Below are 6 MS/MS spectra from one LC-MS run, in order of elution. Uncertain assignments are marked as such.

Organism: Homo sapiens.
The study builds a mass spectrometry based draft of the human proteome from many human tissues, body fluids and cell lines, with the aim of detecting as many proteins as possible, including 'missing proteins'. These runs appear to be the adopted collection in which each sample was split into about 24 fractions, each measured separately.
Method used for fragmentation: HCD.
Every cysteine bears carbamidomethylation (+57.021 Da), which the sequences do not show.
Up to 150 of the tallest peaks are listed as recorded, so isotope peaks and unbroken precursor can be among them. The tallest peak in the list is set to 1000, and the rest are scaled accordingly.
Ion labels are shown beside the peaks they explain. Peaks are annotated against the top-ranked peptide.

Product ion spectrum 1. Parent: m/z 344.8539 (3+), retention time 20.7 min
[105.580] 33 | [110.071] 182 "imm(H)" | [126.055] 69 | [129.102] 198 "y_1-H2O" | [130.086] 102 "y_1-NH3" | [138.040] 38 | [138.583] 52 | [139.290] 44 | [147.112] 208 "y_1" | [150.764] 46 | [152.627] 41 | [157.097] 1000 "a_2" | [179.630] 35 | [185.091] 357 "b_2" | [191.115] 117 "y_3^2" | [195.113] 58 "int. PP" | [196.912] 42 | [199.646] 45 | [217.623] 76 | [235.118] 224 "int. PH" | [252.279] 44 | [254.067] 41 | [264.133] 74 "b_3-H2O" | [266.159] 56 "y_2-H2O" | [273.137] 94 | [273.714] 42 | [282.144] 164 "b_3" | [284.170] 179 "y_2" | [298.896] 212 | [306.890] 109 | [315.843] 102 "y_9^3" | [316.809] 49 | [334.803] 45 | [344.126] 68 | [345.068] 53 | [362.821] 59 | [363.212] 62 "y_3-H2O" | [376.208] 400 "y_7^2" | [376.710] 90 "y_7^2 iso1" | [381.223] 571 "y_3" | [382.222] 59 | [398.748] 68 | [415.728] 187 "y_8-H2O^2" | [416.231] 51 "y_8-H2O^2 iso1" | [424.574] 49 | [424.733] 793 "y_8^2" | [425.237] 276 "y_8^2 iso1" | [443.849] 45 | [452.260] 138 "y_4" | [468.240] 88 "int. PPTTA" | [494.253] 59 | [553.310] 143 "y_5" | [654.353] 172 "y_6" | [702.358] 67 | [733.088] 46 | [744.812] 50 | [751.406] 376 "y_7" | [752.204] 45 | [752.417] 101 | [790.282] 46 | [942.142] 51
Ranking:
#1 SPPPTTAPHK: secure, 99%
Mods: none

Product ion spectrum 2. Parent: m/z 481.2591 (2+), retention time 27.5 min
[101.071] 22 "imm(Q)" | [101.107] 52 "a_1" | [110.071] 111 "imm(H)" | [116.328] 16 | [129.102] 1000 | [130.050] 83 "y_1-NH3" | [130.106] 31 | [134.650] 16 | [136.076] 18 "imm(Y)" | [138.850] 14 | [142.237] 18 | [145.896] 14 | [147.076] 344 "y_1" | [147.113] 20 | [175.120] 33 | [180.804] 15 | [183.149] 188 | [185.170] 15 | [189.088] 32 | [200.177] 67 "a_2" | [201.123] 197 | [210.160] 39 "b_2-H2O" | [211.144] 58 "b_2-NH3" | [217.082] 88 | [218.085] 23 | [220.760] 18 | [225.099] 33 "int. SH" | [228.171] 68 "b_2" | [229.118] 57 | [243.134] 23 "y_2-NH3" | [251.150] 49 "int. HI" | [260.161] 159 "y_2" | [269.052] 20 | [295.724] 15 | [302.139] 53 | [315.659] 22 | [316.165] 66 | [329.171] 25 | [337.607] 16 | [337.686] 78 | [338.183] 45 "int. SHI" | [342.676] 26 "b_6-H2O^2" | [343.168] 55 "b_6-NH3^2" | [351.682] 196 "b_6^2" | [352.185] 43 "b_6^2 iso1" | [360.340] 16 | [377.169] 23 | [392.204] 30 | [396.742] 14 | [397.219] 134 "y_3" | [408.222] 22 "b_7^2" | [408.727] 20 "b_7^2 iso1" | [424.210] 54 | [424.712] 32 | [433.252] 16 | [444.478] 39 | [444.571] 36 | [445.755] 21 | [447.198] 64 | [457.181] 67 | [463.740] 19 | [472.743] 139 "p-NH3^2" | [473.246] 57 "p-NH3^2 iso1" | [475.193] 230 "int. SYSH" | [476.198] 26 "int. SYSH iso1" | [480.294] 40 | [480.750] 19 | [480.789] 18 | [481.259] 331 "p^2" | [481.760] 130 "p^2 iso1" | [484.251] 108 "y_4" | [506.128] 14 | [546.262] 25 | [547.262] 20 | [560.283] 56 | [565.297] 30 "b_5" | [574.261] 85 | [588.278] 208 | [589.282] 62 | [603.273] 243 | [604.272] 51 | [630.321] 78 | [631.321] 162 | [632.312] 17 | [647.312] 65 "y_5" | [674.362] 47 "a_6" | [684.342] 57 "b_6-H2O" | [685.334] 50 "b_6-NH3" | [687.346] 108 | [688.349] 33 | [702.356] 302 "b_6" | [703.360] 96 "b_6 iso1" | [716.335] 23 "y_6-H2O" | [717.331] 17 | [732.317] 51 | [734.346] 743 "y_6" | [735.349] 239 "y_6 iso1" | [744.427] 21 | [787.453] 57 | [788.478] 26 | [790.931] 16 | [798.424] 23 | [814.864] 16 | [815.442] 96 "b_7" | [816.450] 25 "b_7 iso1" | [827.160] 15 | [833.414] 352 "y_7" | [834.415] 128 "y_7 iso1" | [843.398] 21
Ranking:
#1 KVSYSHIQ: secure, 99%
Mods: none

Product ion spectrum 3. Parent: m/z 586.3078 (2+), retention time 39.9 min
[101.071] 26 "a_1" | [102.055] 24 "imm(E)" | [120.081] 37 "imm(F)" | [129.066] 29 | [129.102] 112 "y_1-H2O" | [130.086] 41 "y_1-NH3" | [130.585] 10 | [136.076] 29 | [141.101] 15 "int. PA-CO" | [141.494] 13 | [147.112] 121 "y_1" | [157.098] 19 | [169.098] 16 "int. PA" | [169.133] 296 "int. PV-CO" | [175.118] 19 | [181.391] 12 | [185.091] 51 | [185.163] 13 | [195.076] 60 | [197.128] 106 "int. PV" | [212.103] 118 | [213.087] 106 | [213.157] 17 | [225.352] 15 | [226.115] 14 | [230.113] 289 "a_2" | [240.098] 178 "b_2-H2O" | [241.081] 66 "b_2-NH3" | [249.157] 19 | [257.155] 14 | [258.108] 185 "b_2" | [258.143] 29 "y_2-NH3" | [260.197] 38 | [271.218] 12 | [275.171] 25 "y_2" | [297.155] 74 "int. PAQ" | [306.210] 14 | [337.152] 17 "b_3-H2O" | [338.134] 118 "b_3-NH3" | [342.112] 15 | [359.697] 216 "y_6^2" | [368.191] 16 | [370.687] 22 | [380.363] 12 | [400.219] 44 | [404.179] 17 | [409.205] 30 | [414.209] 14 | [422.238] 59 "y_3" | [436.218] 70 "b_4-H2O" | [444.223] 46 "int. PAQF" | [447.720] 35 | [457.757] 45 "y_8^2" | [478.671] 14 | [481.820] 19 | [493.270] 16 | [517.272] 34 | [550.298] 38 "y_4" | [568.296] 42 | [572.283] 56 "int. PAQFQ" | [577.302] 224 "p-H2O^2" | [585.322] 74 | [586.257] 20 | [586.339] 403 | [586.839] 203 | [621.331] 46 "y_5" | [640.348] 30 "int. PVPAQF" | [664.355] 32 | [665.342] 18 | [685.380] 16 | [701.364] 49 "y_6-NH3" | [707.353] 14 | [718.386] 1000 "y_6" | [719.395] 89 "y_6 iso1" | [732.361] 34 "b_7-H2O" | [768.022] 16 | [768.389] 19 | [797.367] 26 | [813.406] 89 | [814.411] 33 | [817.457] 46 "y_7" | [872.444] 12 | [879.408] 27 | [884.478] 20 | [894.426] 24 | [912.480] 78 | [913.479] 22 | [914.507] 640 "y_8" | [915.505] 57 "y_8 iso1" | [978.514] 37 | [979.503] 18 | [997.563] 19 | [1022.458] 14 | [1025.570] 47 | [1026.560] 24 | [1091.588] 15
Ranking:
#1 QEPVPAQFQK: secure, 99%
Mods: none

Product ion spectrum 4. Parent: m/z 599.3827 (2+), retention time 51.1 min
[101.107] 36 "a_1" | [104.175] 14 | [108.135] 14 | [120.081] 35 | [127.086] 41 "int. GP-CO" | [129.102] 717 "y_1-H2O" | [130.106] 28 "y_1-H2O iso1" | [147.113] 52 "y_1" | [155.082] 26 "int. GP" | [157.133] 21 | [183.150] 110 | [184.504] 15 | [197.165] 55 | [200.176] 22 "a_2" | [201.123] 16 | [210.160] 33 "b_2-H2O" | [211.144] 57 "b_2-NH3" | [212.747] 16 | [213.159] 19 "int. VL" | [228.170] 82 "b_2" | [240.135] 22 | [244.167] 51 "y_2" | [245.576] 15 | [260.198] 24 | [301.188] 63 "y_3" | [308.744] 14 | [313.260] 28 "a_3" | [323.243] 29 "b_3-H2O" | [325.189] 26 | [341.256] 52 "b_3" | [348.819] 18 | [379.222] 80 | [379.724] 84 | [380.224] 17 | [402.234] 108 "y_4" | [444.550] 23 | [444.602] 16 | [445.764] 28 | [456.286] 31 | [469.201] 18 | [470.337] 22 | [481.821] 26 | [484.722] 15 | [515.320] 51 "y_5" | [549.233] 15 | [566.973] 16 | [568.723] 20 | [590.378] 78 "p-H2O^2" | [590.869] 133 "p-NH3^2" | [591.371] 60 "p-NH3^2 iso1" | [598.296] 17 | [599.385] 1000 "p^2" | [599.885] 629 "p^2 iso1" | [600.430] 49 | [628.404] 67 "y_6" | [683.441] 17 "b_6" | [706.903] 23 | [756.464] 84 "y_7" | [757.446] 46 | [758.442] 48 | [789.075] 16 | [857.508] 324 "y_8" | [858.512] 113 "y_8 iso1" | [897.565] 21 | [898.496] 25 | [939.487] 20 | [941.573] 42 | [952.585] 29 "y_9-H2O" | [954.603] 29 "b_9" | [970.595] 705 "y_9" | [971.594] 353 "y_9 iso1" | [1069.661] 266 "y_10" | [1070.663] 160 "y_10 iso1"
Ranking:
#1 KVLTQLITGPK: secure, 99%
Mods: none

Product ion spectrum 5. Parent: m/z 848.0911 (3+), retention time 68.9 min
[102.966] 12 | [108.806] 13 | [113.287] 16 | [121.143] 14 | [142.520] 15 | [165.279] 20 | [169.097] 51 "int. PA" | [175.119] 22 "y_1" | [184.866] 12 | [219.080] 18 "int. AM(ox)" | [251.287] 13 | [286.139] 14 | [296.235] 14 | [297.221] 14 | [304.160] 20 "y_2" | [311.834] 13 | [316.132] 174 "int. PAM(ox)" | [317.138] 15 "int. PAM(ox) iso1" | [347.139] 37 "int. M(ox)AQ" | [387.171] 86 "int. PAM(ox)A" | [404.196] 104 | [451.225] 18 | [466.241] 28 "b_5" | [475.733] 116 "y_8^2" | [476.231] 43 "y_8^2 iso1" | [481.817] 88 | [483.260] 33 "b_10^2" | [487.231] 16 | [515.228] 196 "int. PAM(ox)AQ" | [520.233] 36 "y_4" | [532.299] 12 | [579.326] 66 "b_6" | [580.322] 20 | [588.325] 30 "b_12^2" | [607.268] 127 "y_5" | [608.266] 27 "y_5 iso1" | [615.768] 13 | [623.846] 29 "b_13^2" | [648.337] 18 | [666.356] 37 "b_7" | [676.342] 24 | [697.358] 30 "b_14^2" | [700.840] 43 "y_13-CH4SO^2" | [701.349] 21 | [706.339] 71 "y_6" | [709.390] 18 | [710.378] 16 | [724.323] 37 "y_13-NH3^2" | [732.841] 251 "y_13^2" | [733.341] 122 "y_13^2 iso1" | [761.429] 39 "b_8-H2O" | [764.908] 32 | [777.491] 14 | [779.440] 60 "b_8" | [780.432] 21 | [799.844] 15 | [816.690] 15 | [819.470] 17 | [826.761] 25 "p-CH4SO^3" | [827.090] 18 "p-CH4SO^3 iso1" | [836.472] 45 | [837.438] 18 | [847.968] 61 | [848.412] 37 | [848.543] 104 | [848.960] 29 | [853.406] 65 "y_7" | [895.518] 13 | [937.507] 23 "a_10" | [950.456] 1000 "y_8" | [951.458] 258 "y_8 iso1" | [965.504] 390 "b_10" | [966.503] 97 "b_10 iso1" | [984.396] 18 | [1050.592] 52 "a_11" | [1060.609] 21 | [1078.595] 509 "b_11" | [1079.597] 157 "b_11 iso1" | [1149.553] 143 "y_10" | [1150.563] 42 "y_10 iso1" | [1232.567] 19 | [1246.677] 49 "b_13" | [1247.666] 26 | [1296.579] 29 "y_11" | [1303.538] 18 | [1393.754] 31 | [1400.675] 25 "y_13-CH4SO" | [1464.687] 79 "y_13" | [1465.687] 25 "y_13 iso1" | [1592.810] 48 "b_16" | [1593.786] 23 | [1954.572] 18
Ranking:
#1 GAISHLSLGEIPAM(ox)AQPFVSSEER: secure, 99%
Mods: oxidation on M14

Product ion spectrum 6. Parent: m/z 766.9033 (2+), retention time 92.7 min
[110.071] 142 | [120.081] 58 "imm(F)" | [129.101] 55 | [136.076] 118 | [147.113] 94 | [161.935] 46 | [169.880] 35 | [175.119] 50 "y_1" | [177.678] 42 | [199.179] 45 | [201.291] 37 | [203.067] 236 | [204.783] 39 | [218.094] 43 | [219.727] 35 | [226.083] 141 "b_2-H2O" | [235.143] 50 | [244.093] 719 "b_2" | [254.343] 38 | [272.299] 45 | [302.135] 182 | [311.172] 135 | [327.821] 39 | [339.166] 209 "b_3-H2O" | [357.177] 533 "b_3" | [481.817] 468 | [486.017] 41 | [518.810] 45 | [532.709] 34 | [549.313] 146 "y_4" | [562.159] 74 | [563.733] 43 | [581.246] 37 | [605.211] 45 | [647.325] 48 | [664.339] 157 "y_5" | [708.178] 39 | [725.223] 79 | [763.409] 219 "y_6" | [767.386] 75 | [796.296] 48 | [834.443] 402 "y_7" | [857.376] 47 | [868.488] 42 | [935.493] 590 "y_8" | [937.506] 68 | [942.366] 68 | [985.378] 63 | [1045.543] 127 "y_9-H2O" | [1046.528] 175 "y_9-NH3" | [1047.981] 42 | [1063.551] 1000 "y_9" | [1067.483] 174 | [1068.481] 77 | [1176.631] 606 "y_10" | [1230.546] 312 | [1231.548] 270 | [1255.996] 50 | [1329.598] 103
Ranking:
#1 Q(deam)NIIQTAVDQFVR: favoured, 80%
#2 QN(deam)IIQTAVDQFVR: outside chance, 15%
These differ only in where the modification sits.